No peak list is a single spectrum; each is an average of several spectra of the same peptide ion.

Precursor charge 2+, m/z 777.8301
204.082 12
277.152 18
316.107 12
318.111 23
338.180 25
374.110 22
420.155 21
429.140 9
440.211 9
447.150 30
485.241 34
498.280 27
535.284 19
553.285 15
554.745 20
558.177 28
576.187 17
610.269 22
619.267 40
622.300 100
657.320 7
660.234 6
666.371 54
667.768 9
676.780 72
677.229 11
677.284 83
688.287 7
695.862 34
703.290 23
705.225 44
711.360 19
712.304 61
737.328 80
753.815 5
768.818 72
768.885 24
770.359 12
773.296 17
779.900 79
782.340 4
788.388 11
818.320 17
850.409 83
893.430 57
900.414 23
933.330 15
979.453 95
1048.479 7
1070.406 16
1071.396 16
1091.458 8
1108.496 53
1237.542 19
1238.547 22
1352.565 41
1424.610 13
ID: MADEEELDHFYR
Probability correct: 0.99
Elemental formula: C67H95N17O24S
Peak labels:
| m/z | ion |
|---|---|
| 316.107 | internal-ADE |
| 318.111 | b3 |
| 338.180 | y2 |
| 374.110 | internal-DEE |
| 429.140 | b4-H2O |
| 447.150 | b4 |
| 485.241 | y3 |
| 554.745 | y8^2+ |
| 558.177 | b5-H2O |
| 576.187 | b5 |
| 610.269 | y9-H2O^2+ |
| 619.267 | y9^2+ |
| 622.300 | y4 |
| 667.768 | y10-H2O^2+ |
| 676.780 | y10^2+ |
| 677.229 | a6 |
| 677.284 | y10^2+ isotope |
| 703.290 | y11-H2O^2+ |
| 705.225 | b6 |
| 712.304 | y11^2+ |
| 737.328 | y5 |
| 768.818 | parent-H2O^2+ |
| 818.320 | b7 |
| 850.409 | y6 |
| 933.330 | b8 |
| 979.453 | y7 |
| 1070.406 | b9 |
| 1071.396 | b9 isotope |
| 1091.458 | y8-NH3 |
| 1108.496 | y8 |
| 1237.542 | y9 |
| 1238.547 | y9 isotope |
| 1352.565 | y10 |

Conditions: The sample is from Zea mays. Acquired with CID fragmentation.